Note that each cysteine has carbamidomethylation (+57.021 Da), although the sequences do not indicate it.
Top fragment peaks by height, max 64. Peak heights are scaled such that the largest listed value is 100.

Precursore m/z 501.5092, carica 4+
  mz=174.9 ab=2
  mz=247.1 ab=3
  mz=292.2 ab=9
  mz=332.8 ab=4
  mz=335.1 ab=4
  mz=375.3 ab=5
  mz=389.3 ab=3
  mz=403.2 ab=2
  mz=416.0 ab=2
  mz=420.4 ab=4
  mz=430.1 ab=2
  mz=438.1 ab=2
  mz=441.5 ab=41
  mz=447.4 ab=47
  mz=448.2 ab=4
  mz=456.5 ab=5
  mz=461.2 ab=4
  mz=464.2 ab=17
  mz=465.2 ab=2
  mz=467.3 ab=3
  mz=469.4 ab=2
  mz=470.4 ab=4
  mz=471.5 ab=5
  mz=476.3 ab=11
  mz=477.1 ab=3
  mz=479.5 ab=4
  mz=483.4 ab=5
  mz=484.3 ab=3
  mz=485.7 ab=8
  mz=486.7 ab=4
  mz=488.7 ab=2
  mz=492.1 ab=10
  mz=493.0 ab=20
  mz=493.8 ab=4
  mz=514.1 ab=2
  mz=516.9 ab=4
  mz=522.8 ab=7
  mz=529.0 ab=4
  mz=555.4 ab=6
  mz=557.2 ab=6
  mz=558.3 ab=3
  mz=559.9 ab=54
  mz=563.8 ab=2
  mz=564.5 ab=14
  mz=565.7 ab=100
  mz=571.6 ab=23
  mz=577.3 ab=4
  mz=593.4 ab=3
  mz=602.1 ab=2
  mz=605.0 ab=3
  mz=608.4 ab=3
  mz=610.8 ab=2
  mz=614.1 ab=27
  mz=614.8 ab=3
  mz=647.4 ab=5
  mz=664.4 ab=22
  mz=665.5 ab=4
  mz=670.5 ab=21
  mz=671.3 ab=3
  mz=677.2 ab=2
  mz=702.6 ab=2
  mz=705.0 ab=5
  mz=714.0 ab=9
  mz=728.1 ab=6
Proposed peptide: YKQEDIVLRGHSIECR (secure)
Modifications: only the fixed ones | Precursor error: +1.1 ppm | Intensity explained: 42% | Bond coverage: 6 of 15 | Neutral mass: 2002.008 Da | Order not shown by the fragments: Y1-K2, E4-I6, V7-S12, C15-R16
Peak labels: 447.4: y11+++ or b11+++ | 441.5: y11-H2O+++ or b11-H2O+++ | 614.1: y10++ | 571.6: y14+++ | 664.4: y5+ or b5+ | 670.5: y11++ or b11++ | 464.2: y3+ | 564.5: y9++ or b9-H2O++ | 476.3: b12+++ | 292.2: b2+ | 714.0: b12++ | 577.3: y4+ | 335.1: y2+ | 420.4: b3+ | 465.2: y3+ M+1

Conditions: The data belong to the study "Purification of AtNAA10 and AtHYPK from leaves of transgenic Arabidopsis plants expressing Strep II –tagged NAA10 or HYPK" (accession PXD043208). The sample is from Arabidopsis thaliana. The sample: material: leaf; time: 6 weeks after germination; medium: soil, short-day; extract: Strep-Tactin XT affinity pull-down eluate. Digest: trypsin. Precursors were fragmented using CID; instrument: Q Exactive HF. Expect fragment mass errors of up to 0.5 m/z.